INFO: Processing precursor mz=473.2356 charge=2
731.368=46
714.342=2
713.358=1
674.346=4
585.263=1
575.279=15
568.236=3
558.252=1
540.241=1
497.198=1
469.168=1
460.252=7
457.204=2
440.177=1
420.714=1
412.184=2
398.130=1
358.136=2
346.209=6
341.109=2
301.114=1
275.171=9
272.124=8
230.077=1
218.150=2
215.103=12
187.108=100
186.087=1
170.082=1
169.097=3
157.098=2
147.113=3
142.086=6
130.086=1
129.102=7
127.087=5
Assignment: DVGVDNAGAK
Estimated confidence: very strong, 99%
Also possible: none
Mods: none
Molecular formula: C38H64N12O16
Monoisotopic mass: 944.4563 Da
Error: +0.3 ppm
Intensity explained: 87%
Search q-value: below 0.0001
Measured neutral mass: 944.457 Da
Order not shown by the fragments: D1-V2
Assignments:
y1-H2O	129.102
y1-NH3	130.086
y1	147.113
int. VG	157.098
int. NA	186.087
a2	187.108
b2	215.103
y2	218.150
int. DN	230.077
b3	272.124
y3	275.171
int. DNA	301.114
y4	346.209
int. DNAG	358.136
y5	460.252
y6-NH3	558.252
y6	575.279
y7	674.346
y8-H2O	713.358
y8-NH3	714.342
y8	731.368

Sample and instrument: enzyme=trypsin. The peptide ions were fragmented by HCD.